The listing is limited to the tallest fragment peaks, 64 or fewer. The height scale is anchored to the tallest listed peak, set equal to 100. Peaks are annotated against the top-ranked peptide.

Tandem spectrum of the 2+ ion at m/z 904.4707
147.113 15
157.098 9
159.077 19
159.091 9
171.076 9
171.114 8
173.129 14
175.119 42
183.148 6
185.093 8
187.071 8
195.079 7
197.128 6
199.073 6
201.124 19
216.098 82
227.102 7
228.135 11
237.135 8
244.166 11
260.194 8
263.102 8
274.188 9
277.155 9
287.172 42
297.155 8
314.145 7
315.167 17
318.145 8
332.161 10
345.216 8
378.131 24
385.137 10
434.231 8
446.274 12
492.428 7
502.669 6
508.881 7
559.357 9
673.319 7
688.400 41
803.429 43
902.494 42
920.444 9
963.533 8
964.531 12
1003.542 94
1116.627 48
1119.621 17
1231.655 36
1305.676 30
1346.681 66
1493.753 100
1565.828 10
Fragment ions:
157.098 internal-GV
159.077 b(2)
171.114 internal-AV
173.129 internal-TV-28
175.119 y(1)
201.124 internal-TV
216.098 b(3)
228.135 internal-AGV
263.102 internal-FD
274.188 y(2)
287.172 a(4)
297.155 b(4)-18
315.167 b(4)
378.131 internal-FDD
446.274 y(4)
559.357 y(5)
688.400 y(6)
803.429 y(7)
902.494 y(8)
1003.542 y(9)
1116.627 y(10)
1231.655 y(11)
1346.681 y(12)
1493.753 y(13)
Assignment: SAGVFDDLTVDEITAVR
Match confidence: very likely
Could also be: n/a
PTMs: none
Calculated monoisotopic mass: 1806.9000 Da
Share of listed intensity explained: 74%
Bond coverage: 14 of 16
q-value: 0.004
Order taken from the database: S1-A2, T14-A15

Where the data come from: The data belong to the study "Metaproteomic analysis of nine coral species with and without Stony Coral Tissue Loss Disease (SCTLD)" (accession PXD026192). Experimental condition: organism: Pseudodiploria strigosa; material: coral nubbin (tissue with skeleton). The digesting enzyme was trypsin. The mass spectrometer was Orbitrap Fusion Lumos.